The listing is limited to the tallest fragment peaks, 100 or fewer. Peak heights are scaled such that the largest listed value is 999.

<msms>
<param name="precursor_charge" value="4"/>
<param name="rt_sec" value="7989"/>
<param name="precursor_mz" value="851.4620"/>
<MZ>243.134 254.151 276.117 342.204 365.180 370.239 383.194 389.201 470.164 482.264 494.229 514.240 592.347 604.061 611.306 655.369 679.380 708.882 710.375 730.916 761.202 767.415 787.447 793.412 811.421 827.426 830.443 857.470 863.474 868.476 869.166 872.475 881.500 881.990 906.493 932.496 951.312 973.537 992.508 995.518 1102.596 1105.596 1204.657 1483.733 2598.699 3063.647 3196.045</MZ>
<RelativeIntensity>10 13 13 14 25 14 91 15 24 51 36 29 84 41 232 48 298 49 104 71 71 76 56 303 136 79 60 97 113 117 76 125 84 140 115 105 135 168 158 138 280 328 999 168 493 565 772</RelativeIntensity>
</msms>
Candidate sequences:
- LIDLHSPSEIVKQITSISIEPGVEVEVTIADA (prob. 0.90)
Mods: none; Precursor error: +0.2 ppm; Intensity explained: 42%; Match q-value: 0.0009; Source protein: Small ribosomal subunit protein uS10 (Rps20, P60867); Neutral mass: 3401.819 Da; Stretches of unproven order: L1-D3, L4-H5, P7-S8, K12-Q13, T15-S16, I17-E20, P21-T28, A30-A32
Ion assignments: internal-PGV = 254.151, y3 = 276.117, b3 = 342.204, internal-EPGV = 383.194, y4 = 389.201, internal-PGVEV = 482.264, b5 = 592.347, internal-PGVEVE = 611.306, b6 = 679.380, b13²⁺ = 730.916, b14²⁺ = 787.447, b8 = 863.474, b16-H2O²⁺ = 872.475, b16²⁺ = 881.500, b9 = 992.508, b20²⁺ = 1102.596, b10 = 1105.596, b11 = 1204.657

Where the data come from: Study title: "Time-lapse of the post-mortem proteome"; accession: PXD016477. The sample material stems from Mus musculus. Protease: trypsin. Spectrometer: Q Exactive.